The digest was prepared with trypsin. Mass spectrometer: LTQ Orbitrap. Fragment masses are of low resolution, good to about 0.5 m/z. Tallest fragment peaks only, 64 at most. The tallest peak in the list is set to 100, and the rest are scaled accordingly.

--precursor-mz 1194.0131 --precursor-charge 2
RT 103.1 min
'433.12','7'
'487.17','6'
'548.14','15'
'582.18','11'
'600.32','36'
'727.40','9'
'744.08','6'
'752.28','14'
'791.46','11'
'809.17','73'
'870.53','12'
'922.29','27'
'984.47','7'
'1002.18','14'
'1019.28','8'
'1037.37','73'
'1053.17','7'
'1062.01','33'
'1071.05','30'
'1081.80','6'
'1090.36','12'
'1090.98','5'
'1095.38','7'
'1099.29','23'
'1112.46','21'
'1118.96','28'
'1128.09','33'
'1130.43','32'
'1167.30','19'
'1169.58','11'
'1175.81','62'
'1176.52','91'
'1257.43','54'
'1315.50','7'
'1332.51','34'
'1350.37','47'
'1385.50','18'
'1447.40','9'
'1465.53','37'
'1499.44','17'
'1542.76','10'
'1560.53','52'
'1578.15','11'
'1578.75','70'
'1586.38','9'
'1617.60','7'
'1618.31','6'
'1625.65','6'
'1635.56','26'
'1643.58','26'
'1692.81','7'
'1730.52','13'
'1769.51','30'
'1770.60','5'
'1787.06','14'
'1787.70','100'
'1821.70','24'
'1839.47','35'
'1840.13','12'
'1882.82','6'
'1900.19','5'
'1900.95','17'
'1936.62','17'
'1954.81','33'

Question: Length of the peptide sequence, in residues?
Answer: The peptide is 24 residues long.

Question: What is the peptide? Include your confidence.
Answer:
  LDSGNIGSGSNQGYDLGGFDWGGN (prob. 0.99)

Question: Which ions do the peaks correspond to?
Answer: 433.12 -> y4, 487.17 -> b5, 548.14 -> y5, 582.18 -> b6-H2O, 600.32 -> b6, 727.40 -> b8-NH3, 744.08 -> b8, 752.28 -> y7, 809.17 -> y8, 870.53 -> b10-H2O, 922.29 -> y9, 984.47 -> b11-H2O, 1002.18 -> b11, 1019.28 -> y10-H2O, 1037.37 -> y10, 1112.46 -> b12-H2O, 1130.43 -> b12, 1169.58 -> b13-H2O, 1257.43 -> y12, 1332.51 -> b14-H2O, 1350.37 -> b14, 1385.50 -> y13, 1447.40 -> b15-H2O, 1465.53 -> b15, 1499.44 -> y14, 1560.53 -> b16-H2O, 1578.75 -> b16, 1586.38 -> y15, 1617.60 -> b17-H2O, 1625.65 -> y16-H2O, 1635.56 -> b17, 1643.58 -> y16, 1692.81 -> b18, 1730.52 -> y17, 1787.70 -> y18, 1821.70 -> b19-H2O, 1882.82 -> y19-H2O, 1900.95 -> y19, 1936.62 -> b20-H2O, 1954.81 -> b20